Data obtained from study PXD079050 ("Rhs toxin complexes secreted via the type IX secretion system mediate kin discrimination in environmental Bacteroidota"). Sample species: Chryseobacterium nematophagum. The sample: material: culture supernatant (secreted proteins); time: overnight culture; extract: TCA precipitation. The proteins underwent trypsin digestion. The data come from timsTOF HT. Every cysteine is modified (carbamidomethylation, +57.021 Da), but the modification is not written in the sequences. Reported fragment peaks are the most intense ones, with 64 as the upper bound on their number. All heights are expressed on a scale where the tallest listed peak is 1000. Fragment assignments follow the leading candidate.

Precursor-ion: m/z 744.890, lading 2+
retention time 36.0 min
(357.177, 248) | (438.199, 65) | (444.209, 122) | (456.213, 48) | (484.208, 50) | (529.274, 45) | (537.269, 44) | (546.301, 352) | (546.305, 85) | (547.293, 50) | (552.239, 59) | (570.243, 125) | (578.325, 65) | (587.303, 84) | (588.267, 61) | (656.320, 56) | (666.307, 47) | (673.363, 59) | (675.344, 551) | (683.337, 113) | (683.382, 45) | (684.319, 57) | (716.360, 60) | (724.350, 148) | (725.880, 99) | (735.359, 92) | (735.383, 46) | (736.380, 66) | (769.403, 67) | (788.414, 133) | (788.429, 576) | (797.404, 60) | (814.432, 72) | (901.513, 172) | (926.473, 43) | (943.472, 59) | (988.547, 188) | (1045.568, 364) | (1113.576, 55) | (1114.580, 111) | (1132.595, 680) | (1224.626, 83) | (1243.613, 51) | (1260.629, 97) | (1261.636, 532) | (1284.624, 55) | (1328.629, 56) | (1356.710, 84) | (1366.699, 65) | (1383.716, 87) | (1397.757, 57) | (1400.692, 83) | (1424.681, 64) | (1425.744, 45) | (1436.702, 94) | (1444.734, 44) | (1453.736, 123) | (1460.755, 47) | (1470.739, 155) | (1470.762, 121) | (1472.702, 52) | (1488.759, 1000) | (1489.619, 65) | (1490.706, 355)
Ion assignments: 546.301 y(5)+, 675.344 y(6)+, 788.429 y(7)+, 901.513 y(8)+, 988.547 y(9)+, 1045.568 y(10)+, 1132.595 y(11)+, 1261.636 y(12)+, 357.177 b(3)+, 444.209 b(4)+, 588.267 b(6)+, 814.432 b(8)+, 943.472 b(9)+, 529.274 y(5)-NH3+, 1114.580 y(11)-H2O+, 1243.613 y(12)-H2O+, 1356.710 y(13)-H2O+, 484.208 b(5)-NH3+, 570.243 b(6)-H2O+, 683.337 b(7)-H2O+, 684.319 b(7)-NH3+, 797.404 b(8)-NH3+, 736.380 parent-NH3++, 1488.759 parent+
Sequence: NLESGSLLEGNTVR
Chance of being right: 99%
PTMs: none
Theoretical neutral mass: 1487.7580 Da
Share of listed intensity explained: 64%
Bonds covered: 8 of 13
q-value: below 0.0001
Precursor neutral mass: 1487.765 Da
Stretches of unproven order: N1-L2, G10-R14